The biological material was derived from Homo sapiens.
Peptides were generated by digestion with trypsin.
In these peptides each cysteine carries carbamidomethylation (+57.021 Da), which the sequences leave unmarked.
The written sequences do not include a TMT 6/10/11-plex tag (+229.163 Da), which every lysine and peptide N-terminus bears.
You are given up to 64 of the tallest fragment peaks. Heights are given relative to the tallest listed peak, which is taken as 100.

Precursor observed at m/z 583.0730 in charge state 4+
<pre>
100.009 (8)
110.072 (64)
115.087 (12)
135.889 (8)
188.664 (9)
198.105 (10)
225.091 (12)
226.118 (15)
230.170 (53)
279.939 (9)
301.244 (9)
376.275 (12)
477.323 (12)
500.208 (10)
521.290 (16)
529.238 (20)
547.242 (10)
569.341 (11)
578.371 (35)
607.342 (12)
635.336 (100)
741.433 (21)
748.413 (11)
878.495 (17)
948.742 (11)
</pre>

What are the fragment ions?
b4+ at 635.336 | immonium H at 110.072 | cleaved tag at 230.170 | y3+ at 578.371 | y4+ at 741.433 | y5+ at 878.495 | b3+ at 521.290 | PQ internal at 226.118 | y2+ at 477.323 | a4+ at 607.342 | y1+ at 376.275 | b5+ at 748.413

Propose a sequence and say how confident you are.
GFSNIPQLIDHHYTTK
Est. probability: 0.99
Runners-up: none close

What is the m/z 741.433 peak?
The ion observed at m/z 741.433 is y4+. It represents the last 4 residues (YTTK), charge 1+.